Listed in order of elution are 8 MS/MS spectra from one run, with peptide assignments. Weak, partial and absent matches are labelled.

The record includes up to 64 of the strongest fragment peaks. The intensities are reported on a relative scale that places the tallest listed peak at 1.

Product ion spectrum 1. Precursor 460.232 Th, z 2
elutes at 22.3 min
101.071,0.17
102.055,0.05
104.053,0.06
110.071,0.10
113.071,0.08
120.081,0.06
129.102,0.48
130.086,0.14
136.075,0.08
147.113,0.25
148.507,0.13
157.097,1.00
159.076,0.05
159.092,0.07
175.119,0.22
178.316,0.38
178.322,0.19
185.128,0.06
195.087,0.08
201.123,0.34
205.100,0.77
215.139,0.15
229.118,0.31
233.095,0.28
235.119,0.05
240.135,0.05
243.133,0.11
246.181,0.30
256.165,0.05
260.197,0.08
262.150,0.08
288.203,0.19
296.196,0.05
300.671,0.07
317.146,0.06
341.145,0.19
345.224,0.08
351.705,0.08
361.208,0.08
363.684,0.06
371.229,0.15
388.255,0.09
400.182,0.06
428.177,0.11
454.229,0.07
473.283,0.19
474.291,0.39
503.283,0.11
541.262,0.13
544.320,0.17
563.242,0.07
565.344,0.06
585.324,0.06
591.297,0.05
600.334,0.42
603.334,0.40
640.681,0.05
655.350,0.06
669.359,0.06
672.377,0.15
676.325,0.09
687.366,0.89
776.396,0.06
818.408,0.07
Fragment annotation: 147.113 [y1 +K]; 260.197 [y2 +L]; 388.255 [y3 +Q]; 503.283 [y4 +D]; 600.334 [y5 +P]; 300.671 [y5++]; 687.366 [y6 +S]; 818.408 [y7 +M]; 233.095 [b2 +TM]; 129.102 [y1-H2O]; 130.086 [y1-NH3]; 371.229 [y3-NH3]; 669.359 [y6-H2O]; 205.100 [a2]; 341.145 [internal PDQ]; 428.177 [internal SPDQ]; 454.229 [internal PDQL]; 101.071 [imm Q]; 104.053 [imm M]
Proposed sequence: TMSPDQLK
Est. probability: 99%

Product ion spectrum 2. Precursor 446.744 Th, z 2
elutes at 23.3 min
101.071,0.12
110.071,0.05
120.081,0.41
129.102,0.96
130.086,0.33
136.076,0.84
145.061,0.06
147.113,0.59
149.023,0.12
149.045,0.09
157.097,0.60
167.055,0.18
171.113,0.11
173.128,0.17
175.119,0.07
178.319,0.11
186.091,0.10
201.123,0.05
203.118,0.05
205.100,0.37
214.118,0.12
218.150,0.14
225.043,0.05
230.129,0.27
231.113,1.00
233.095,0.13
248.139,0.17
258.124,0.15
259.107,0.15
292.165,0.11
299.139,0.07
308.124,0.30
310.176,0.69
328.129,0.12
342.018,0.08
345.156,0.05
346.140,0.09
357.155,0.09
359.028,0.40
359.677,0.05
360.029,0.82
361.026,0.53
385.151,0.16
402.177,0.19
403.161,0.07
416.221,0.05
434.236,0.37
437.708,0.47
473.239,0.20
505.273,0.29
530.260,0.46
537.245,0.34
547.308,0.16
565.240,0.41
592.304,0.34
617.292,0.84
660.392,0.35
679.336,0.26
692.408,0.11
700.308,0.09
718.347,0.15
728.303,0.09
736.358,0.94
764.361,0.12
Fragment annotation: 147.113 [y1 +K]; 218.150 [y2 +A]; 547.308 [y5 +VTE]; 660.392 [y6 +L]; 233.095 [b2 +TM]; 129.102 [y1-H2O]; 130.086 [y1-NH3]; 201.123 [y2-NH3]; 205.100 [a2]
Proposed sequence: TMLVTEAK
Est. probability: 90%
Probably co-isolated: QFSGYYK/2 at m/z 446.71, with 310.176 [y2]; 473.239 [y3]; 530.260 [y4]; 617.292 [y5]; 764.361 [y6]

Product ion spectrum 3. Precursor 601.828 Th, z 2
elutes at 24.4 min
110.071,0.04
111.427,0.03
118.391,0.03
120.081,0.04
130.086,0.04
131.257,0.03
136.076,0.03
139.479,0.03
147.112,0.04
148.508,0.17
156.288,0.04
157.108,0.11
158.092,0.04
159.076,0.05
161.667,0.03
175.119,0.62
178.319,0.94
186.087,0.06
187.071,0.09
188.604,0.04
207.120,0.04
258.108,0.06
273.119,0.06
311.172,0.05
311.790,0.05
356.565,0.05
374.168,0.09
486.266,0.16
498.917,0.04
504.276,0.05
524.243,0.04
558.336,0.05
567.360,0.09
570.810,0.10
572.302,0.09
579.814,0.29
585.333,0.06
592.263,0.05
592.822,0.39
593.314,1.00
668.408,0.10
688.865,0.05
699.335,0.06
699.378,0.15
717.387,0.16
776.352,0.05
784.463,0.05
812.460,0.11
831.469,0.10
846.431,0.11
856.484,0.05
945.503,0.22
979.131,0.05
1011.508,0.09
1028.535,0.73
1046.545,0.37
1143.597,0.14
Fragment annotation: 175.119 [y1 +R]; 504.276 [y4 +LTD]; 717.387 [y6 +VN]; 846.431 [y7 +E]; 945.503 [y8 +V]; 1046.545 [y9 +T]; 486.266 [b4]; 585.333 [b5 +V]; 699.378 [b6 +N]; 812.460 [b7 +L]; 1028.535 [b9 +TD]; 157.108 [y1-H2O]; 158.092 [y1-NH3]; 273.119 [y2-NH3]; 374.168 [y3-NH3]; 1011.508 [b9-NH3]; 784.463 [a7]; 592.822 [precursor-H2O++]; 593.314 [precursor-NH3++]
Proposed sequence: RTVEVNLTDR
Est. probability: 99%

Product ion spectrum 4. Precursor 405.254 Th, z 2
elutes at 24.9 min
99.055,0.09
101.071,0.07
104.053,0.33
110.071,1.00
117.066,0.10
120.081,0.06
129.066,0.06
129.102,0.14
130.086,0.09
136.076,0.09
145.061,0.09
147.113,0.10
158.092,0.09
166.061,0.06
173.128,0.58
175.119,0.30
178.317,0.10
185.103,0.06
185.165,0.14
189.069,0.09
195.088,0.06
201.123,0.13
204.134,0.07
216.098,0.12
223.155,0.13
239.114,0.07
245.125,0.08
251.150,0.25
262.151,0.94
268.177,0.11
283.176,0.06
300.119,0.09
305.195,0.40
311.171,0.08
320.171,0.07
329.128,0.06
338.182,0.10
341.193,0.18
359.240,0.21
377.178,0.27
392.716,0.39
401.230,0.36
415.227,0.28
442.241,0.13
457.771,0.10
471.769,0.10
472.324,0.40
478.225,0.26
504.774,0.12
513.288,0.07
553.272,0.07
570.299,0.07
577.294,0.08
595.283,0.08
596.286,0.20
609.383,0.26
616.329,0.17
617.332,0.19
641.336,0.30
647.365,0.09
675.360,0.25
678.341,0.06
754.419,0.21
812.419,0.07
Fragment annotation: 175.119 [y1 +R]; 359.240 [y3 +AI]; 472.324 [y4 +L]; 609.383 [y5 +H]; 305.195 [y5++]; 201.123 [b2 +SI]; 338.182 [b3 +H]; 158.092 [y1-NH3]; 320.171 [b3-H2O]; 173.128 [a2]; 110.071 [imm H]
Proposed sequence: SIHLAIR
Est. probability: 65%
Alternatives: SLHLALR 20%
Probably co-isolated: MGASILAQTHGK/3 at m/z 405.22, with 147.113 [y1]; 189.069 [b2]; 204.134 [y2]; 341.193 [y3]; 442.241 [y4]; 570.299 [y5]; 641.336 [y6]; 754.419 [y7]

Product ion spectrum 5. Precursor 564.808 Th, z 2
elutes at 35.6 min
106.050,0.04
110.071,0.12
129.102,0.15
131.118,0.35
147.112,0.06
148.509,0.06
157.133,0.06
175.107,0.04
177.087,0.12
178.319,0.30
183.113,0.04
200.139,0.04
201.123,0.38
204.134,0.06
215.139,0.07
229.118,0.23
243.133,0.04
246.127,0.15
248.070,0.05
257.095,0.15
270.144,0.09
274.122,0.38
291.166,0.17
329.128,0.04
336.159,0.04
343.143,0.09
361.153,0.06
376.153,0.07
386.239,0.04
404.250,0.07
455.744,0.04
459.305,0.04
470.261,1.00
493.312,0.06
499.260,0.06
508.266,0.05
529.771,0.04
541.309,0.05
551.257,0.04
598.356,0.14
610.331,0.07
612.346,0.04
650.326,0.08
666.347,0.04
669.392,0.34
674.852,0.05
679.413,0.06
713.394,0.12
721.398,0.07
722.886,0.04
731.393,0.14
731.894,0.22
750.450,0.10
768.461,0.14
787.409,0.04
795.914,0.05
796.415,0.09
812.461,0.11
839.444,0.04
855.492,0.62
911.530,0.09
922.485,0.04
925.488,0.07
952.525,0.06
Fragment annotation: 106.050 [y1 +S]; 177.087 [y2 +A]; 470.261 [y5 +PPV]; 598.356 [y6 +K]; 669.392 [y7 +A]; 768.461 [y8 +V]; 855.492 [y9 +S]; 508.266 [y10++ +C[Carbamidomethyl]]; 274.122 [b2 +LC[Carbamidomethyl]]; 361.153 [b3 +S]; 952.525 [b9]; 291.166 [y6-NH3++]; 750.450 [y8-H2O]; 499.260 [y10-H2O++]; 343.143 [b3-H2O]; 246.127 [a2]; 200.139 [internal AK]; 248.070 [internal C[Carbamidomethyl]S]; 386.239 [internal SVAK]
Proposed sequence: LC[Carbamidomethyl]SVAKPPVAS
Est. probability: 99%
Probably co-isolated: VELENGHVVTAHISGK/3 at m/z 563.97, with 147.112 [y1]; 204.134 [y2]; 229.118 [b2]; 404.250 [y4]; 541.309 [y5]; 612.346 [y6]; 713.394 [y7]; 812.461 [y8]; 911.530 [y9]

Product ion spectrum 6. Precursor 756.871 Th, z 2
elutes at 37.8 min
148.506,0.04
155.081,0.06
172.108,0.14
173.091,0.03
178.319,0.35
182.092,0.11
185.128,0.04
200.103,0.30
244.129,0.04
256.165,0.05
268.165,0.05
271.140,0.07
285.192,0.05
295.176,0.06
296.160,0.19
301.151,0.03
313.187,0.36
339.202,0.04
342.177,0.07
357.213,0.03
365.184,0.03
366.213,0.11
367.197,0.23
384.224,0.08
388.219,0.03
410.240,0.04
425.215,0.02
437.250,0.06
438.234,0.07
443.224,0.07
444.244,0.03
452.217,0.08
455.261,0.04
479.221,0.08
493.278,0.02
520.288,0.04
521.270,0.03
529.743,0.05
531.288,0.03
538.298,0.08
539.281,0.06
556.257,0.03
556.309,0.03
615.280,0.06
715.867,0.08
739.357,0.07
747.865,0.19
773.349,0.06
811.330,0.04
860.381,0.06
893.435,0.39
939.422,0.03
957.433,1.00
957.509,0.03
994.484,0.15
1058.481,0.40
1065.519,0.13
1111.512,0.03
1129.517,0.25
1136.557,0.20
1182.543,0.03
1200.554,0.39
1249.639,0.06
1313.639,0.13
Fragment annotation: 365.184 [y3 +M[Oxidation]AK]; 452.217 [y4 +S]; 615.280 [y5 +Y]; 773.349 [y7 +SA]; 860.381 [y8 +S]; 957.433 [y9 +P]; 479.221 [y9++]; 1058.481 [y10 +T]; 529.743 [y10++]; 1129.517 [y11 +A]; 1200.554 [y12 +A]; 1313.639 [y13 +I]; 200.103 [b2 +QA]; 313.187 [b3 +I]; 384.224 [b4 +A]; 455.261 [b5 +A]; 556.309 [b6 +T]; 388.219 [y4-CH4SO]; 893.435 [y9-CH4SO]; 939.422 [y9-H2O]; 994.484 [y10-CH4SO]; 1065.519 [y11-CH4SO]; 1111.512 [y11-H2O]; 556.257 [y11-H2O++]; 1136.557 [y12-CH4SO]; 1182.543 [y12-H2O]; 1249.639 [y13-CH4SO]; 182.092 [b2-H2O]; 295.176 [b3-H2O]; 296.160 [b3-NH3]; 366.213 [b4-H2O]; 367.197 [b4-NH3]; 437.250 [b5-H2O]; 438.234 [b5-NH3]; 538.298 [b6-H2O]; 539.281 [b6-NH3]; 172.108 [a2]; 285.192 [a3]; 747.865 [precursor-H2O++]; 155.081 [internal AT-H2O]; 173.091 [internal AT]; 185.128 [internal AI]; 244.129 [internal AAT]; 256.165 [internal AIA]; 357.213 [internal IAAT]
Proposed sequence: QAIAATPSSAYSM[Oxidation]AK
Est. probability: 99%

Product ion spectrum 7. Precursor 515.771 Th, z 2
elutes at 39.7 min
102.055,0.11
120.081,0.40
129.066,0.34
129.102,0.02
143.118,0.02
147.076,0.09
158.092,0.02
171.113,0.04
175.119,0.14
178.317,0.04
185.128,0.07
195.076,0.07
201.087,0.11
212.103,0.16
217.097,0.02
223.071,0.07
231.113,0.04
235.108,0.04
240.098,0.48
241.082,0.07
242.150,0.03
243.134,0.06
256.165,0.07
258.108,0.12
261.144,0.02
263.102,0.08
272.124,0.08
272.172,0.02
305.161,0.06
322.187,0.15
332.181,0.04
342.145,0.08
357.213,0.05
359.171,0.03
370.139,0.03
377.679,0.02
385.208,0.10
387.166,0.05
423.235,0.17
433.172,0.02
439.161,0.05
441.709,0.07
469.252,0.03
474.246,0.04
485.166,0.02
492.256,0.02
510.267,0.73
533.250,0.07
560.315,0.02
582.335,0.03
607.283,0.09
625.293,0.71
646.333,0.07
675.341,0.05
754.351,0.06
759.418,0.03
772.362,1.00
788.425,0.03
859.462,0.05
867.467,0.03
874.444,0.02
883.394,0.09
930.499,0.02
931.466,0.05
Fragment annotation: 175.119 [y1 +R]; 272.172 [y2 +P]; 533.250 [y4 +NM[Oxidation]]; 646.333 [y5 +L]; 759.418 [y6 +L]; 874.444 [y7 +D]; 931.466 [y8 +G]; 272.124 [b3 +VGD]; 385.208 [b4 +L]; 158.092 [y1-NH3]; 469.252 [y4-CH4SO]; 582.335 [y5-CH4SO]; 867.467 [y8-CH4SO]; 129.102 [a2]; 357.213 [a4]
Proposed sequence: VGDLLNM[Oxidation]PR
Est. probability: 90%
Probably co-isolated: VAALDLQSGR/2 at m/z 515.29, with 171.113 [b2]; 242.150 [b3]; 560.315 [y5]; 675.341 [y6]; 788.425 [y7]; 859.462 [y8]; 930.499 [y9]

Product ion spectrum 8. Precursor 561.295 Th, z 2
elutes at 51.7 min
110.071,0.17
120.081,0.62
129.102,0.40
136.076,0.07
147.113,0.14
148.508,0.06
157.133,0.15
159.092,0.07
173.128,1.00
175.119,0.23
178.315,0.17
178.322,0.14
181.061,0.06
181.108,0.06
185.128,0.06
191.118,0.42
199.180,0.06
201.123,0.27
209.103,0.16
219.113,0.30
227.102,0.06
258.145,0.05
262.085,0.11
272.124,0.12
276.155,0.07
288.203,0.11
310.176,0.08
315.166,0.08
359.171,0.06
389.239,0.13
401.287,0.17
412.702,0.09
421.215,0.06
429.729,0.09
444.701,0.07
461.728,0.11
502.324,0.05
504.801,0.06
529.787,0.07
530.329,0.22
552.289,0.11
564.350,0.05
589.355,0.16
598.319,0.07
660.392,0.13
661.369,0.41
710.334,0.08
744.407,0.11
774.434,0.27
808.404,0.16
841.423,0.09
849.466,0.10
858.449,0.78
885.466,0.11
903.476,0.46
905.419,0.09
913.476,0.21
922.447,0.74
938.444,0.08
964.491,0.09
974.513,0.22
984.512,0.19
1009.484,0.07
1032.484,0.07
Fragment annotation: 147.113 [y1 +K]; 276.155 [y2 +E]; 389.239 [y3 +L]; 502.324 [y4 +L]; 589.355 [y5 +S]; 660.392 [y6 +A]; 774.434 [y7 +N]; 903.476 [y8 +E]; 974.513 [y9 +A]; 219.113 [b2 +FA]; 129.102 [y1-H2O]; 258.145 [y2-H2O]; 885.466 [y8-H2O]; 191.118 [a2]; 552.289 [precursor-H2O++]; 120.081 [imm F]
Proposed sequence: FAENASLLEK
Est. probability: 99%
Probably co-isolated: TVNM[Oxidation]MELIR/2 at m/z 561.79, with 175.119 [y1]; 201.123 [b2]; 288.203 [y2]; 315.166 [b3]; 401.287 [y3]; 530.329 [y4]; 661.369 [y5]; 808.404 [y6]; 922.447 [y7]

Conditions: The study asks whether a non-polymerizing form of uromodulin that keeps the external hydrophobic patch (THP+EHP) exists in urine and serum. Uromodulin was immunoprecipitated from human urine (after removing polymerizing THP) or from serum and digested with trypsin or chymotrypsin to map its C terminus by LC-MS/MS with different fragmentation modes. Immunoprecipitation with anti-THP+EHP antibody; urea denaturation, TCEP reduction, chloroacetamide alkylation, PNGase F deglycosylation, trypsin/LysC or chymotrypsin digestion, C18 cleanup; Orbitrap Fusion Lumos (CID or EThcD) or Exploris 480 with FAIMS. Sample details: organism: Homo sapiens; method: Orbitrap Fusion Lumos, trypsin digest, EThcD. Cleavage enzyme: trypsin. Frag. method: HCD.